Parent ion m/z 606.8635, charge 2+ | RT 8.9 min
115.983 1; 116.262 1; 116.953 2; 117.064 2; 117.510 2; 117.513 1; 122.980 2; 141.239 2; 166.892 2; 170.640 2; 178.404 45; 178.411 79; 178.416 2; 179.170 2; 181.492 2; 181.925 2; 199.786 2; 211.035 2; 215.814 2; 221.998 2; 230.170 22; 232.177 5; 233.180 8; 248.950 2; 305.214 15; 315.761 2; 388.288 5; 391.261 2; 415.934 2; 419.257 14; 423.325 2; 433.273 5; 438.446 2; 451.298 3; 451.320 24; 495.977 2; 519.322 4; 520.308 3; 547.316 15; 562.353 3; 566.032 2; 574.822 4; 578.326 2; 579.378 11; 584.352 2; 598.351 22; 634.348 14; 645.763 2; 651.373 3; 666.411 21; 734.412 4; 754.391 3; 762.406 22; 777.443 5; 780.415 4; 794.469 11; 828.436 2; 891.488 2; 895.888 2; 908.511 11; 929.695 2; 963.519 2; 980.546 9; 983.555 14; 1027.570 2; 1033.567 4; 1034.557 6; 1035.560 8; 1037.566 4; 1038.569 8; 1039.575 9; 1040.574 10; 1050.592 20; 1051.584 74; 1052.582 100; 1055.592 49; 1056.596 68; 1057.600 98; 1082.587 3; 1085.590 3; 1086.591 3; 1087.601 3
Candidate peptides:
1. [+304.2071]-GGQSAGK[+304.2071]	strong, 85%
2. another sequence or form	very weak, 15%
Modifications: a TMTpro tag on the N-terminus and a TMTpro tag on K7 | Elemental formula: C39[13C]14H91N11[15N]4O16 | Theoretical neutral mass: 1211.7119 Da | Matched intensity: 20% | Observed mass: 1211.712 Da | Termini: one end was not made by the enzyme
Fragment ions: y1 451.32, b6 762.41, p-17^2 598.35, y4 666.41, b3 547.32, cleaved tag 305.21, b4 634.35, b2 419.26, y3 579.38, y5 794.47, y5-17 777.44, a6 734.41, a3 519.32, y3-17 562.35, a2 391.26

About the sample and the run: Organism of origin: Homo sapiens. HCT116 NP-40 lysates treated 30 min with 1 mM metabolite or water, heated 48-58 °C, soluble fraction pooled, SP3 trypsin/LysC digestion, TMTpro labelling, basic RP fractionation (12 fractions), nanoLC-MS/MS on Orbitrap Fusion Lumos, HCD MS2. The enzyme used for digestion was trypsin. Acquired on Orbitrap Fusion Lumos with HCD.